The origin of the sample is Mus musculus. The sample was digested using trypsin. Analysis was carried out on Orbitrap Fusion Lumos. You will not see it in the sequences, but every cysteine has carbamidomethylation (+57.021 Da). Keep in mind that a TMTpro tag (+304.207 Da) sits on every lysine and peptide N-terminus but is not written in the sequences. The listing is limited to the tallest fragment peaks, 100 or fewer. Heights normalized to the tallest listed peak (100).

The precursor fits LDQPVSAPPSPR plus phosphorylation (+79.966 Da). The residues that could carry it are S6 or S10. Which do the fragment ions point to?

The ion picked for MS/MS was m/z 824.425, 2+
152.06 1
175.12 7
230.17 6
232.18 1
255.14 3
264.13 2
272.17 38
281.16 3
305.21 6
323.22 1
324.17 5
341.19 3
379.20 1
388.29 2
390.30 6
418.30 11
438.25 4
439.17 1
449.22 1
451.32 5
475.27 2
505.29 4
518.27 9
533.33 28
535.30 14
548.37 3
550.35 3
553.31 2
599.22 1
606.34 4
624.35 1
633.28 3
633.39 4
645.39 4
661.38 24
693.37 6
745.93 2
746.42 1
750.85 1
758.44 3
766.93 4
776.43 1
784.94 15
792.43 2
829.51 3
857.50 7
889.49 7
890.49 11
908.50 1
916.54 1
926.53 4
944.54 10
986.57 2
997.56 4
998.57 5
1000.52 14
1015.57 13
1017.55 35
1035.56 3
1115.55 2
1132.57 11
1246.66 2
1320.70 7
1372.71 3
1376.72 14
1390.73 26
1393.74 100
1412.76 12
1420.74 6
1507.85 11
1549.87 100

With the modification at S10, the peptide reads LDQPVSAPPS(ph)PR. y5 at 633.28, b6 at 944.54 and b7 at 1015.57 will fit S10 but will not fit S6.

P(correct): 0.99
Fragment ions: 272.17 (y2), 1017.55 (y10-H3PO4), 533.33 (b2), 661.38 (b3), 535.30 (y5-H3PO4), 1015.57 (b7), 418.30 (b1), 1132.57 (y11-H3PO4), 944.54 (b6), 889.49 (y9-H3PO4), 857.50 (b5), 175.12 (y1), 693.37 (y7-H3PO4), 390.30 (a1), 305.21 (intact tag), 926.53 (b6-H2O), 438.25 (y4-H3PO4), 997.56 (b7-H2O), 606.34 (y6-H3PO4), 633.39 (a3), 341.19 (y3-H3PO4), 633.28 (y5), 829.51 (a5), 255.14 (y2-NH3), 758.44 (b4), 792.43 (y8-H3PO4), 916.54 (a6), 439.17 (y3)